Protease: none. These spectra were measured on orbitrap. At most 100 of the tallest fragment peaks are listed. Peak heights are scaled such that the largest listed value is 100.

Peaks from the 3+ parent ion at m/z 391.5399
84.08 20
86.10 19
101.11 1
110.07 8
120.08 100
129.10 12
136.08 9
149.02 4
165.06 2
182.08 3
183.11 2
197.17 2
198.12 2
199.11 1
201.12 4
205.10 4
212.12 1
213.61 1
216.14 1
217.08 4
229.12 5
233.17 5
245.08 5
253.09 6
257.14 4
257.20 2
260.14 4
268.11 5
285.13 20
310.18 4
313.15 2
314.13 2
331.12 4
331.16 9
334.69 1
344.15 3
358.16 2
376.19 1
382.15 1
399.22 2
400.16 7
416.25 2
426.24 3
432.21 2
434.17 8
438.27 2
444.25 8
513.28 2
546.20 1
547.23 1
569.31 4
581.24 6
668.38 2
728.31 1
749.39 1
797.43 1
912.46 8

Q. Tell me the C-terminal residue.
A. Tyrosine, Y.

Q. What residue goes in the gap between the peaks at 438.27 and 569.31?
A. A gap of 131.04 fits methionine (M), residue mass 131.04.

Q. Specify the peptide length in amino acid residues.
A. Residues: 9.

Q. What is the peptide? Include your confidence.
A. FLDEVMKKY - very strong

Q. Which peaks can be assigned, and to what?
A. Imm-F 120.08; Imm-K-NH3 84.08; Imm-L/I 86.10; Imm-Y 136.08; y7 912.46; a2 233.17; DE internal 245.08; LD internal 229.12; y2 310.18; LD-CO internal 201.12; DE-CO internal 217.08; y4 569.31; MK internal 260.14; DEV internal 344.15; y1 182.08; y6++ 399.22; y5 668.38; y3 438.27; y8++ 513.28; KK internal 257.20; LDE internal 358.16; y6 797.43; y5++ 334.69; Imm-K 101.11; b3 376.19
Probable second peptide in the scan: KSDLFFHDY, 3+, precursor 391.19. Ions: b2 216.14; b3 331.16; y3 434.17; b4 444.25; y4 581.24; y5 728.31